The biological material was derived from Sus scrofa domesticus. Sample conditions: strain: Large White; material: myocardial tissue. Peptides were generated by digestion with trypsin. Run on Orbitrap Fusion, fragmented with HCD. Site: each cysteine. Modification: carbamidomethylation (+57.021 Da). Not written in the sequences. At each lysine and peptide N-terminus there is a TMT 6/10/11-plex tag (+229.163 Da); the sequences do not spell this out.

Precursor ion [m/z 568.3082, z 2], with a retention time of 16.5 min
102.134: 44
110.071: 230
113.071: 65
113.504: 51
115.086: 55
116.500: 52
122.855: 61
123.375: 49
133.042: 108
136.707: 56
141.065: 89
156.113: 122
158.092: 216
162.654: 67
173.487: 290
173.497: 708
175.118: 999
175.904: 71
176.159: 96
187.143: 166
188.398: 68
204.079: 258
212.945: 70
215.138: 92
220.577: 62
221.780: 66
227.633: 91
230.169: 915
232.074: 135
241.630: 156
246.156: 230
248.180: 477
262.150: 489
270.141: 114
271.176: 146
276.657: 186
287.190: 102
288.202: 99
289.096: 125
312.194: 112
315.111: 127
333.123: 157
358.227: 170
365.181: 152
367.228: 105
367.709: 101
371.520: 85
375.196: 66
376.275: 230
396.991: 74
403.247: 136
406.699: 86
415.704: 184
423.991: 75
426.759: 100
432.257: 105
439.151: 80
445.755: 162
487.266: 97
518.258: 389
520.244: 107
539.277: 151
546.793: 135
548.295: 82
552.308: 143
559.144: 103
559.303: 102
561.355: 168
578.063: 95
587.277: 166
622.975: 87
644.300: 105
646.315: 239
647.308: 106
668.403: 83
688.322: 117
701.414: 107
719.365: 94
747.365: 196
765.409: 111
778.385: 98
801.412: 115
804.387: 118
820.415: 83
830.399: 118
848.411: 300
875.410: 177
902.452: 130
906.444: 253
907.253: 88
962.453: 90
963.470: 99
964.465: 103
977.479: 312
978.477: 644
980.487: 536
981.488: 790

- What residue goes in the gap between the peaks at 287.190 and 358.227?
  A gap of 71.037 fits alanine (A), residue mass 71.037.

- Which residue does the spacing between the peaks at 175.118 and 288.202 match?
  Observed difference: 113.084. Matching residue: leucine or isoleucine (L/I). Residue mass: 113.084.

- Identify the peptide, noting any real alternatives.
  GACQTTLR (near certain)

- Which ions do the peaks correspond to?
  133.042 = immonium C(cam), 158.092 = y1-17, 175.118 = y1, 230.169 = intact tag, 271.176 = y2-17, 287.190 = b1, 288.202 = y2, 358.227 = b2, 518.258 = b3, 559.303 = precursor-18(2+), 646.315 = b4, 719.365 = a5, 747.365 = b5, 778.385 = y6, 820.415 = a6, 830.399 = b6-18, 848.411 = b6

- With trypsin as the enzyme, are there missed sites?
  There are none.

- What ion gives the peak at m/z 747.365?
  The peak at m/z 747.365 is b5: the first 5 residues (GACQT), charge 1+.

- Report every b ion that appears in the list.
  b1, b2, b3, b4, b5 and b6.

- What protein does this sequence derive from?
  Aldo-keto reductase family 1 member B1 (AKR1B1, P80276), residues 91 to 98; the same sequence is also encoded elsewhere (other genes: 9).